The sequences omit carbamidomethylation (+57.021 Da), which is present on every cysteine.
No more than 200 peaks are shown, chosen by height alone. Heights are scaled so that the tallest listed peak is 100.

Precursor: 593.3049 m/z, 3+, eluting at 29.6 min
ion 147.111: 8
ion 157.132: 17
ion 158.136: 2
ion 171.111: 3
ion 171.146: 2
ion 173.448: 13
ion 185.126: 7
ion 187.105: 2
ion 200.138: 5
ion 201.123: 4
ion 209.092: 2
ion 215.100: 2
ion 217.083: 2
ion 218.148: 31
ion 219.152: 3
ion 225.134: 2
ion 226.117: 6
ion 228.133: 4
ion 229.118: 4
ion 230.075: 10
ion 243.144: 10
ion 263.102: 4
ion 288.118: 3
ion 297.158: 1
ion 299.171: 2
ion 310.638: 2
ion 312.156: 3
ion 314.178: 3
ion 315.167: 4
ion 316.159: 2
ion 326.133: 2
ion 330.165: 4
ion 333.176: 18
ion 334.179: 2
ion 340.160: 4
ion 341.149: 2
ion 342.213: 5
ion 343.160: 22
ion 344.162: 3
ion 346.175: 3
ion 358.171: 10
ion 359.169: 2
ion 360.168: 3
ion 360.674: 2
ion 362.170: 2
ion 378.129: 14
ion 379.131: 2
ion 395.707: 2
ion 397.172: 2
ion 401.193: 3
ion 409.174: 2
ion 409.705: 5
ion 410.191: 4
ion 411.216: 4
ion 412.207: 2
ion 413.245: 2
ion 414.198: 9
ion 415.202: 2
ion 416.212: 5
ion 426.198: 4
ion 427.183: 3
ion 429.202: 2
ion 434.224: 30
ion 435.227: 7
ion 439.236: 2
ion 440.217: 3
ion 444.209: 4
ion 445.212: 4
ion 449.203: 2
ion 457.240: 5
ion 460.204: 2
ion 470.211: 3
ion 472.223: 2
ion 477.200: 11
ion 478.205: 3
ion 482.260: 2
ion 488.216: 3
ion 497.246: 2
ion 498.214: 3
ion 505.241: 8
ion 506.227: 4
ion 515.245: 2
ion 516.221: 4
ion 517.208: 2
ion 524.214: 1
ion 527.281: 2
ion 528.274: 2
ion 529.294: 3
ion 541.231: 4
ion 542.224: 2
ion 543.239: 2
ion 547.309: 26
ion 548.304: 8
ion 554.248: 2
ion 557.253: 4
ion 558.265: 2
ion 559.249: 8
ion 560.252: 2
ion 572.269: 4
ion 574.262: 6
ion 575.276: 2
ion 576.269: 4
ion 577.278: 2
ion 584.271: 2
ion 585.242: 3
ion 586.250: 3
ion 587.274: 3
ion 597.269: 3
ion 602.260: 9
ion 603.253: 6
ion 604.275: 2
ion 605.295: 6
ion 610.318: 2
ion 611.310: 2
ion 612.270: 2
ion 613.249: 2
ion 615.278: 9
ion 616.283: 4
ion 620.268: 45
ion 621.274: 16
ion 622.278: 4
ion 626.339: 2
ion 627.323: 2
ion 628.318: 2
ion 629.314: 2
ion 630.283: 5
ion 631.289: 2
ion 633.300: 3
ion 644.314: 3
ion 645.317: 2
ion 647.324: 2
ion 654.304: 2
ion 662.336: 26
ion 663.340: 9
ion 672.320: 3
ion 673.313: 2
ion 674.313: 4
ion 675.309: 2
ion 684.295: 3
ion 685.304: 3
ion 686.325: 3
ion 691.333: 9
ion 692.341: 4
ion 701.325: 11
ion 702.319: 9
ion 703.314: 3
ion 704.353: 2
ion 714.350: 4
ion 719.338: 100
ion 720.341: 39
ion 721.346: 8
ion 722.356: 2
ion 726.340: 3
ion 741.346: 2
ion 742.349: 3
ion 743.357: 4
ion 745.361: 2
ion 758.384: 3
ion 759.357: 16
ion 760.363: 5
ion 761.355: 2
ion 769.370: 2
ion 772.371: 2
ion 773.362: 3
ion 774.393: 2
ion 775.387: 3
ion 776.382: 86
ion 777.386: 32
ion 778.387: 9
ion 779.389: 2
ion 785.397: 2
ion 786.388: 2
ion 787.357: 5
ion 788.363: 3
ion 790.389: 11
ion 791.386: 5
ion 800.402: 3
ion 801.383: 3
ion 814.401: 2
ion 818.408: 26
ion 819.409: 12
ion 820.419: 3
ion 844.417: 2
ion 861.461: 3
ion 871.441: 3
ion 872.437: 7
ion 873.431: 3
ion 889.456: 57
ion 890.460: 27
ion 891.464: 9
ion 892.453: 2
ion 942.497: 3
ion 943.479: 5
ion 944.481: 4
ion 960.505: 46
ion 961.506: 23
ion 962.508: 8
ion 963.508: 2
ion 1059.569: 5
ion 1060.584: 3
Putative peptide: NKDFDVVAINDLTDAK (confidence 99%)
Mods: none; Chemical formula: C77H124N20O28; Calculated mass: 1776.8894 Da; Matched intensity: 73%; Backbone bonds with an ion: 14 of 15; Source protein: Glyceraldehyde-3-phosphate dehydrogenase (gap, D5RAR0); Observed mass: 1776.893 Da
Marked peaks:
y1: 147.111
internal VA: 171.111
y2-H2O: 200.138
y2-NH3: 201.123
internal TD: 217.083
y2: 218.148
y2 isotope: 219.152
b2-H2O: 225.134
b2-NH3: 226.117
internal IN: 228.133
internal DL: 229.118
internal ND: 230.075
b2: 243.144
internal DF: 263.102
internal TDA: 288.118
internal AIN: 299.171
b5(2+): 310.638
internal DLT-H2O: 312.156
y3-H2O: 315.167
internal DLT: 330.165
y3: 333.176
y3 isotope: 334.179
b3-H2O: 340.160
b3-NH3: 341.149
internal IND: 343.160
internal IND isotope: 344.162
b3: 358.171
b6(2+): 360.168
internal FDV: 362.170
internal DFD: 378.129
internal DFD isotope: 379.131
b7-NH3(2+): 401.193
b7(2+): 409.705
internal AIND: 414.198
internal AIND isotope: 415.202
y4-H2O: 416.212
y4: 434.224
y4 isotope: 435.227
internal NDLT: 444.209
internal DFDV: 477.200
internal DFDV isotope: 478.205
b4-NH3: 488.216
b4: 505.241
internal KDFD: 506.227
y5-H2O: 529.294
y5: 547.309
b5-H2O: 602.260
b5: 620.268
b5 isotope: 621.274
b5 2nd isotope: 622.278
y6-H2O: 644.314
y6-H2O isotope: 645.317
y6: 662.336
y6 isotope: 663.340
b6-H2O: 701.325
b6-NH3: 702.319
b13-H2O(2+): 714.350
b6: 719.338
b6 isotope: 720.341
b6 2nd isotope: 721.346
y7-NH3: 759.357
y7-NH3 isotope: 760.363
b14-NH3(2+): 772.371
y7: 776.382
y7 isotope: 777.386
y7 2nd isotope: 778.387
y7 3rd isotope: 779.389
b7-H2O: 800.402
b7-NH3: 801.383
b7: 818.408
b7 isotope: 819.409
b7 2nd isotope: 820.419
b8-H2O: 871.441
y8-NH3: 872.437
b8: 889.456
b8 isotope: 890.460
b8 2nd isotope: 891.464
y9-H2O: 942.497
y9-NH3: 943.479
y9-NH3 isotope: 944.481
y9: 960.505
y9 isotope: 961.506
y9 2nd isotope: 962.508
y9 3rd isotope: 963.508
y10: 1059.569

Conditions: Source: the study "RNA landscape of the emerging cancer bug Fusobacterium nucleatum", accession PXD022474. Taxon: Fusobacterium nucleatum subsp. nucleatum ATCC 23726. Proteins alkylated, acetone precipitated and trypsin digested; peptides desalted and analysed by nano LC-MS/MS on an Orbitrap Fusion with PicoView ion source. Experimental condition: strain: ATCC 23726. Digestion of the proteins employed trypsin. Instrument: Orbitrap Fusion; fragmentation: HCD.